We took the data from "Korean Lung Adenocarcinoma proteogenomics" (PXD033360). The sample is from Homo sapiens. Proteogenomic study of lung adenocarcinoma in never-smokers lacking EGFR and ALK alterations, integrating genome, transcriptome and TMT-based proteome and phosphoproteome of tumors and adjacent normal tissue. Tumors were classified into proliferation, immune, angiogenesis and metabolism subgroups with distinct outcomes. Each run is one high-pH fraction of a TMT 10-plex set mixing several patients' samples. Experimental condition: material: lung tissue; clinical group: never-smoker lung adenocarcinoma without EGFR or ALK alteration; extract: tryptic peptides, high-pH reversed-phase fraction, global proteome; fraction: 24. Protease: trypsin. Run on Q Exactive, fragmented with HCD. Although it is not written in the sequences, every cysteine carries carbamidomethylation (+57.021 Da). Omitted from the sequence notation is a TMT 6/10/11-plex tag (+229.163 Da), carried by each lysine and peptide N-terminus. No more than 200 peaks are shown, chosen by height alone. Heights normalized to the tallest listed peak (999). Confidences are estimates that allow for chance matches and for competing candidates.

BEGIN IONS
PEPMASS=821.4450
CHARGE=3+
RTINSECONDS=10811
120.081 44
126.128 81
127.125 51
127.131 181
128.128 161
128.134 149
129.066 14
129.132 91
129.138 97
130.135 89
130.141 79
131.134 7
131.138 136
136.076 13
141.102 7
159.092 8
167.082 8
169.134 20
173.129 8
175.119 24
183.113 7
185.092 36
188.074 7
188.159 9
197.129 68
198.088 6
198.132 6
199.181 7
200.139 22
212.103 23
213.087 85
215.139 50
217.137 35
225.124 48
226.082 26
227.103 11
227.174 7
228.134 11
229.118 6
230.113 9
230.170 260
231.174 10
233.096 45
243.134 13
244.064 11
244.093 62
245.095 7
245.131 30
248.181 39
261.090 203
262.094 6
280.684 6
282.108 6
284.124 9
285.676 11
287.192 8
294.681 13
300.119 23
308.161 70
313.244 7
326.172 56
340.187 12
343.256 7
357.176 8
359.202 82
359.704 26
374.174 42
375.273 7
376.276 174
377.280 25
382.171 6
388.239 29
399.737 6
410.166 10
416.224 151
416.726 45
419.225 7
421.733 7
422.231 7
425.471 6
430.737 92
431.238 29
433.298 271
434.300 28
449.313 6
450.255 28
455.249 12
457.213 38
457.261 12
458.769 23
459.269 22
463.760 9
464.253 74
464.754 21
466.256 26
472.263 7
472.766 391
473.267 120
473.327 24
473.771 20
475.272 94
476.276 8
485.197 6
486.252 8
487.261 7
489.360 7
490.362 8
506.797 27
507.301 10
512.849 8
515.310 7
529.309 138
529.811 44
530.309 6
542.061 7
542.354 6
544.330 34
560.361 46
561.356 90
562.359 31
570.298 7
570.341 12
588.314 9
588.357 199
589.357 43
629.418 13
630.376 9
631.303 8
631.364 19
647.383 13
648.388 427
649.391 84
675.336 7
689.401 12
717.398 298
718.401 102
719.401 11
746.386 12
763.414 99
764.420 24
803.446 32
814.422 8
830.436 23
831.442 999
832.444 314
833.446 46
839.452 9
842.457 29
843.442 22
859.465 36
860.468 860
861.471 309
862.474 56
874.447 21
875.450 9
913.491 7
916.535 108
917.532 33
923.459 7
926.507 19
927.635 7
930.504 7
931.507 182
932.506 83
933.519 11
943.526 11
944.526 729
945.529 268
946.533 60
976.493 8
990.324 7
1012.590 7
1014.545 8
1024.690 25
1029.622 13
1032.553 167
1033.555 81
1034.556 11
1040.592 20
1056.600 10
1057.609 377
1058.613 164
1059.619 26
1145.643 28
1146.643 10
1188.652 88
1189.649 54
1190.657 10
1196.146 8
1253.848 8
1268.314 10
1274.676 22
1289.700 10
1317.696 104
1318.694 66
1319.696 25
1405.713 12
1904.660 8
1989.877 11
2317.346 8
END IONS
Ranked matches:
1. GTSLENLIMEITAPDSQGK	99%
Modifications: only the fixed ones | Molecular formula: C100[13C]8H182N24[15N]2O36S | Monoisotopic mass: 2461.3140 Da | Intensity explained: 82% | Backbone bonds with an ion: 18 of 18 | Protein: Microtubule-actin cross-linking factor 1, isoforms 1/2/3/4/5 (MACF1, Q9UPN3) | Location: 4390-4408 | Order not shown by the fragments: none
What each peak is:
126.13  reporter
127.13  reporter
127.13  reporter
128.13  reporter
128.13  reporter
129.13  reporter
129.14  reporter
130.14  reporter
130.14  reporter
131.13  reporter
131.14  reporter
185.09  int(PD-CO)
197.13  int(IT-H2O)
198.13  int(IT-H2O) iso1
199.18  int(LI-CO)
200.14  int(NL-CO)
213.09  int(PD)
215.14  int(IT)
217.14  int(IM-CO)
225.12  int(LE-H2O)
226.08  int(EN-H2O)
227.17  int(LI)
228.13  int(NL)
230.17  cleaved tag
231.17  cleaved tag iso1
233.10  int(ME-CO)
243.13  int(LE)
244.09  int(EN)
245.10  int(EN) iso1
245.13  int(IM)
261.09  int(ME)
262.09  int(ME) iso1
282.11  int(PDS-H2O)
284.12  int(APD)
287.19  b1
300.12  int(PDS)
357.18  int(LEN)
374.17  int(IME)
376.28  y1
377.28  y1 iso1
388.24  b2
421.73  y6-H2O^2
422.23  y6-H2O^2 iso1
430.74  y6^2
431.24  y6^2 iso1
433.30  y2
434.30  y2 iso1
457.26  b3-H2O
466.26  y7^2
475.27  b3
476.28  b3 iso1
485.20  int(PDSQG)
487.26  int(LIME)
544.33  y3-NH3
560.36  a4
561.36  y3
562.36  y3 iso1
570.34  b4-H2O
588.36  b4
589.36  b4 iso1
630.38  y4-H2O
631.36  y4-NH3
648.39  y4
649.39  y4 iso1
689.40  a5
717.40  b5
718.40  b5 iso1
719.40  b5 iso2
746.39  y5-NH3
763.41  y5
764.42  y5 iso1
803.45  a6
814.42  b6-NH3
831.44  b6
832.44  b6 iso1
833.45  b6 iso2
842.46  y6-H2O
843.44  y6-NH3
860.47  y6
861.47  y6 iso1
862.47  y6 iso2
913.49  y7-H2O
916.54  a7
917.53  a7 iso1
926.51  b7-H2O
931.51  y7
932.51  y7 iso1
944.53  b7
945.53  b7 iso1
946.53  b7 iso2
1014.55  y8-H2O
1029.62  a8
1032.55  y8
1033.56  y8 iso1
1034.56  y8 iso2
1040.59  b8-NH3
1057.61  b8
1058.61  b8 iso1
1059.62  b8 iso2
1145.64  y9
1146.64  y9 iso1
1188.65  b9
1189.65  b9 iso1
1190.66  b9 iso2
1274.68  y10
1289.70  a10
1317.70  b10
1318.69  b10 iso1
1319.70  b10 iso2
1405.71  y11